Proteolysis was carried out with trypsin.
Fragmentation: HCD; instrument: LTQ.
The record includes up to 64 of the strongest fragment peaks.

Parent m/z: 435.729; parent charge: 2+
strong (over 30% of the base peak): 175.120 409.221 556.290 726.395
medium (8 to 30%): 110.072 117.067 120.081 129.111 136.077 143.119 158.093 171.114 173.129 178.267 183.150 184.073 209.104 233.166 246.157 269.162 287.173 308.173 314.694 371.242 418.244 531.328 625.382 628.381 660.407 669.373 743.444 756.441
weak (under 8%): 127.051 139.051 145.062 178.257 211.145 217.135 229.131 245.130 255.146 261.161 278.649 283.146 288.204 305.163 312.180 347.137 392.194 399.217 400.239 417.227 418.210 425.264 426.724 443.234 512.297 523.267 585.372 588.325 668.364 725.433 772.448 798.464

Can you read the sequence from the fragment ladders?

The precursor's neutral mass is 869.443 Da, given m/z 435.729 and charge 2+.

y series, reading in from the C-terminus, initial value water plus a proton (19.018):
y1 175.120: +156.102 = R
y2 246.157: +71.037 = A
y3 409.221: +163.064 = Y
y4 556.290: +147.069 = F
y5 669.373: +113.083 = L/I
y6 726.395: +57.022 = G
Step from the final y ion to the whole peptide (MH+): 144.06 = a gap consistent with G + S

Together the steps give (144.06 Da)GLFYAR, with each open stretch written as its mass. Each L may be isoleucine.

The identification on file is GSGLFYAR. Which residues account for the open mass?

144.06 Da is GS, whose residues add up to 144.053.
The peptide's calculated mass is 869.440 Da.

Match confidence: almost certain, 99%
Identified fragments: 117.067 = a(2), 120.081 = immonium F, 127.051 = b(2)-H2O, 136.077 = immonium Y, 143.119 = GL-CO internal, 145.062 = b(2), 158.093 = y(1)-NH3, 171.114 = GL internal, 175.120 = y(1), 184.073 = b(3)-H2O, 229.131 = y(2)-NH3, 233.166 = LF-CO internal, 246.157 = y(2), 261.161 = LF internal, 278.649 = y(4)(2+), 392.194 = y(3)-NH3, 409.221 = y(3), 426.724 = prec-H2O(2+), 556.290 = y(4), 669.373 = y(5), 726.395 = y(6)